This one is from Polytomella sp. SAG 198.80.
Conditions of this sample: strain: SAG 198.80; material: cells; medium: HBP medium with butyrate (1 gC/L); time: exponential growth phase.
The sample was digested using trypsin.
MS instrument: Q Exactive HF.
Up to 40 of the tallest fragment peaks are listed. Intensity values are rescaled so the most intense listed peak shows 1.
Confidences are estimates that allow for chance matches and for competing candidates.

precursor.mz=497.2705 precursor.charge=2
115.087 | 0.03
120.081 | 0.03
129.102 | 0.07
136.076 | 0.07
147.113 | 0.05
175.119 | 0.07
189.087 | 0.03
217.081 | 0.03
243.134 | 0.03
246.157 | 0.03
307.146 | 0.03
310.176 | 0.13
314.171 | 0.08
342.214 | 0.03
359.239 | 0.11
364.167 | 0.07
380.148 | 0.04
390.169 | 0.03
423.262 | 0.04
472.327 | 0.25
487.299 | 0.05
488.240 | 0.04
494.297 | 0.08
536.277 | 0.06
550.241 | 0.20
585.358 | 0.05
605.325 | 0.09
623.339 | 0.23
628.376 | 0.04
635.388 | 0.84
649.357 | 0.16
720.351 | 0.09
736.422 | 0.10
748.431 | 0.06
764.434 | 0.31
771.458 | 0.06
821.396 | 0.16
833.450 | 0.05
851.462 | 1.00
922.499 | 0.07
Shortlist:
- AASEYLLAR (almost certain, 99%)
PTMs: none
Elemental formula: C44H72N12O14
Monoisotopic mass: 992.5291 Da
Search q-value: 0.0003
Residues whose order the peaks leave open: none
Assigned peaks:
115.087 | 0.03 a2
120.081 | 0.03 none
129.102 | 0.07 none
136.076 | 0.07 imm. Y
147.113 | 0.05 none
175.119 | 0.07 y1
189.087 | 0.03 internal SE-CO
217.081 | 0.03 internal SE
243.134 | 0.03 none
246.157 | 0.03 y2
307.146 | 0.03 none
310.176 | 0.13 none
314.171 | 0.08 none
342.214 | 0.03 y3-NH3
359.239 | 0.11 y3
364.167 | 0.07 none
380.148 | 0.04 internal SEY
390.169 | 0.03 none
423.262 | 0.04 none
472.327 | 0.25 y4
487.299 | 0.05 none
488.240 | 0.04 none
494.297 | 0.08 none
536.277 | 0.06 none
550.241 | 0.20 none
585.358 | 0.05 none
605.325 | 0.09 none
623.339 | 0.23 none
628.376 | 0.04 none
635.388 | 0.84 y5
649.357 | 0.16 none
720.351 | 0.09 none
736.422 | 0.10 none
748.431 | 0.06 none
764.434 | 0.31 y6
771.458 | 0.06 none
821.396 | 0.16 none
833.450 | 0.05 y7-H2O
851.462 | 1.00 y7
922.499 | 0.07 y8